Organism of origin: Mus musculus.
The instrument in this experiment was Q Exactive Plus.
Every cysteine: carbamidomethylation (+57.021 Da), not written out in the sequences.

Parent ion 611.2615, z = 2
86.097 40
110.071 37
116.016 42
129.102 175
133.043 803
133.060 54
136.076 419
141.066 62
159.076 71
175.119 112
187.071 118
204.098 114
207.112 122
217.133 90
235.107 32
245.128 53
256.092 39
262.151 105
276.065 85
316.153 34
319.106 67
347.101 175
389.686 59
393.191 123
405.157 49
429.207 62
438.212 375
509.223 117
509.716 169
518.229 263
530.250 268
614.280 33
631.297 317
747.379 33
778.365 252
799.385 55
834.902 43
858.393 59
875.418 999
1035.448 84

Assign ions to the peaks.
mz,ion
110.071,immonium H
133.043,immonium C(cam)
159.076,a2
175.119,y1
187.071,b2
217.133,int. PF-28
245.128,int. PF
262.151,y2
276.065,int. DC
316.153,y5(2+)
319.106,a3
347.101,b3
389.686,y6(2+)
393.191,y3
405.157,int. CPF
429.207,y7-18(2+)
438.212,y7(2+)
509.223,y8-18(2+)
509.716,y8-17(2+)
518.229,y8(2+)
530.250,y4
614.280,int. PFTHM
631.297,y5
778.365,y6
858.393,y7-17
875.418,y7
1035.448,y8

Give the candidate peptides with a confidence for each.
ADCPFTHMSR
P(correct): 99%

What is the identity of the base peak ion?
Peak m/z 875.418 -> y7: the last 7 residues (PFTHMSR), charge 1+.

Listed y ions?
y1, y2, y3, y4, y5, y6, y7 and y8.

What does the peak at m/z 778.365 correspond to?
m/z 778.365 is assigned as y6, that is, the last 6 residues (FTHMSR), charge 1+.

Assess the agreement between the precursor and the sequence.
Referenced to the computed m/z of 611.2606, the error is +1.5 ppm.